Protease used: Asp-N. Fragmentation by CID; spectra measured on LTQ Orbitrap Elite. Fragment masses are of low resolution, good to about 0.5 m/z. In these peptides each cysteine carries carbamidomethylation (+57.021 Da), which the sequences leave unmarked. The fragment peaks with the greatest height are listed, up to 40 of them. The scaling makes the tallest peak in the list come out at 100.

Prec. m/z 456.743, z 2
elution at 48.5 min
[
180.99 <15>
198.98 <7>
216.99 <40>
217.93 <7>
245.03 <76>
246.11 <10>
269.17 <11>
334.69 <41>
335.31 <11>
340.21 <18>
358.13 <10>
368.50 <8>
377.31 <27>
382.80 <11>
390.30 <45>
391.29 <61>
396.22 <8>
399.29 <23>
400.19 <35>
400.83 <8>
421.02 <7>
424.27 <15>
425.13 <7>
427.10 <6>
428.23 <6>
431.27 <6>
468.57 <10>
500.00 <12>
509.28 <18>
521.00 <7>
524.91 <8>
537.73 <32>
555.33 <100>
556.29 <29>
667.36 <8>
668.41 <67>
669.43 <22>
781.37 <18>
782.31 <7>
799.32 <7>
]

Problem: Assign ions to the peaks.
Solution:
* 216.99 = a2+
* 245.03 = b2+
* 269.17 = y2+
* 334.69 = y6++
* 340.21 = y3+
* 358.13 = b3+
* 391.29 = b7++
* 399.29 = y7++
* 427.10 = b4-H2O+
* 555.33 = y5+
* 668.41 = y6+
* 669.43 = y6+ iso1
* 781.37 = b7+
* 782.31 = b7+ iso1

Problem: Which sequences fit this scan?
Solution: DELSKAHI (0.99)

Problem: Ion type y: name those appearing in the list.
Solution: y2, y3, y5, y6 and y7.

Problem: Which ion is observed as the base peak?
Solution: Assignment for m/z 555.33: y5+, i.e. the last 5 residues (SKAHI), charge 1+.

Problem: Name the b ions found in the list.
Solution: b2, b3 and b7.

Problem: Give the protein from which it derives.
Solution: Ran GTPase-activating protein 1 (rna1, P41391), residues 379 to 386.